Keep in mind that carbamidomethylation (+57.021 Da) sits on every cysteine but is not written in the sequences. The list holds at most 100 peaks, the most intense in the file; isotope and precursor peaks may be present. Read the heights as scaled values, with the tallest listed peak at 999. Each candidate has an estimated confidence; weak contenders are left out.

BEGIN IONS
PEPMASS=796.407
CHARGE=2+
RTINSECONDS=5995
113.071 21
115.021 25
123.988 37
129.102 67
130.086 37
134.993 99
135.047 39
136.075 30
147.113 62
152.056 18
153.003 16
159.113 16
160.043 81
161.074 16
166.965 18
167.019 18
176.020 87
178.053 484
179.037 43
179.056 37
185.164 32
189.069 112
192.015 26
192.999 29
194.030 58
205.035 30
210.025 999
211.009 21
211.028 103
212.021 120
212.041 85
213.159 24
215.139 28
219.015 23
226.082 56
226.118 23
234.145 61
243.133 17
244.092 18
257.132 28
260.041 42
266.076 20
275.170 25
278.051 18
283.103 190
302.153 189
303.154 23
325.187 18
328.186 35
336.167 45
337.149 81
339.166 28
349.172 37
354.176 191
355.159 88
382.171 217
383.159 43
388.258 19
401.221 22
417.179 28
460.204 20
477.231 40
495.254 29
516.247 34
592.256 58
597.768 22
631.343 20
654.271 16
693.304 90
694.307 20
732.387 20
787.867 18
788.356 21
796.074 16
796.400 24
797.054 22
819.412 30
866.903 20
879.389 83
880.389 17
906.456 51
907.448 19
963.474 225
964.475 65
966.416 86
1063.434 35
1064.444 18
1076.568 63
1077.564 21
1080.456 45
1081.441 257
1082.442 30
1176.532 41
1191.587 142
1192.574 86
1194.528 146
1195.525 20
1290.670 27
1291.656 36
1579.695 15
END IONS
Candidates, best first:
1) GMLVDLGSSTNEIQK | 99%
Molecular formula: C66H114N18O25S
Bond coverage: 12 of 14
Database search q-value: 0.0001
Source protein: Symplekin (Sym, Q8MSU4)
Residues: 314-328
Protein's organism: Drosophila melanogaster
Observed mass: 1590.799 Da
Assigned peaks:
147.113 y1
275.170 y2
388.258 y3
631.343 y5
732.387 y6
819.412 y7
906.456 y8
963.474 y9
1076.568 y10
1191.587 y11
1290.670 y12
189.069 b2
302.153 b3
401.221 b4
516.247 b5
129.102 y1-H2O
130.086 y1-NH3
161.074 a2
796.400 precursor++
303.154 b3 isotope
964.475 y9 isotope
1077.564 y10 isotope

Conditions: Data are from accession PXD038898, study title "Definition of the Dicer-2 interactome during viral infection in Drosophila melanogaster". The specimen is from Drosophila melanogaster. Whole flies lysed, anti-GFP immunoprecipitation (uMACS), methanol/ammonium acetate precipitation, reduction-alkylation, trypsin digestion; nanoLC C18 reversed-phase, Q Exactive Plus, positive mode DDA, HCD; spectral counting. Proteolytic enzyme: trypsin.